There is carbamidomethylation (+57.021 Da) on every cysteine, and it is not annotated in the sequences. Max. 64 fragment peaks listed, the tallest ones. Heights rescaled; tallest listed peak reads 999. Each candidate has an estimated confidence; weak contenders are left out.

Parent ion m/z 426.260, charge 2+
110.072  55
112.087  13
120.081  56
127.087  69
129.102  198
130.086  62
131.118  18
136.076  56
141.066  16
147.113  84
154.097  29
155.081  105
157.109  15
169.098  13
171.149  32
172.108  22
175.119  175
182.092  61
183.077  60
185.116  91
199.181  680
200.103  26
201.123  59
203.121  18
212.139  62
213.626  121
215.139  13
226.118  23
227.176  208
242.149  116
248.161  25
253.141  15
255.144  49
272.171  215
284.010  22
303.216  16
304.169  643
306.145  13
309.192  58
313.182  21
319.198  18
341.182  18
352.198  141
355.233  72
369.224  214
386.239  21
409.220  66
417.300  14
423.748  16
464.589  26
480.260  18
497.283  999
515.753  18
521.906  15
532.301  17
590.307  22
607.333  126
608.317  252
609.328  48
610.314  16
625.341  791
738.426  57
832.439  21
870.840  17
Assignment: LLQAGPPR - 99%
Chemical formula: C38H66N12O10
Theoretical neutral mass: 850.5025 Da
Source protein: U5 small nuclear ribonucleoprotein 40 kDa protein (SNRNP40, Q96DI7)
Taxon: Homo sapiens
Observed mass: 850.505 Da
Order taken from the database: none
Ions assigned:
110.072  55 [?]
112.087  13 [R-NH3 immonium]
120.081  56 [?]
127.087  69 [int GP-CO]
129.102  198 [?]
130.086  62 [?]
131.118  18 [?]
136.076  56 [?]
141.066  16 [?]
147.113  84 [?]
154.097  29 [?]
155.081  105 [int GP]
157.109  15 [y1-H2O]
169.098  13 [?]
171.149  32 [?]
172.108  22 [int QA-CO]
175.119  175 [y1]
182.092  61 [?]
183.077  60 [?]
185.116  91 [?]
199.181  680 [a2]
200.103  26 [int QA]
201.123  59 [?]
203.121  18 [?]
212.139  62 [?]
213.626  121 [y4²⁺]
215.139  13 [?]
226.118  23 [int AGP]
227.176  208 [b2]
242.149  116 [int LQ]
248.161  25 [?]
253.141  15 [?]
255.144  49 [y2-NH3]
272.171  215 [y2]
284.010  22 [?]
303.216  16 [?]
304.169  643 [?]
306.145  13 [?]
309.192  58 [?]
313.182  21 [?]
319.198  18 [?]
341.182  18 [?]
352.198  141 [y3-NH3]
355.233  72 [b3]
369.224  214 [y3]
386.239  21 [?]
409.220  66 [y4-NH3]
417.300  14 [?]
423.748  16 [?]
464.589  26 [?]
480.260  18 [y5-NH3]
497.283  999 [y5]
515.753  18 [?]
521.906  15 [?]
532.301  17 [?]
590.307  22 [?]
607.333  126 [?]
608.317  252 [y6-NH3]
609.328  48 [?]
610.314  16 [?]
625.341  791 [y6]
738.426  57 [y7]
832.439  21 [?]
870.840  17 [?]

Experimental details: The biological source of the sample is Homo sapiens. Precursors were fragmented using HCD.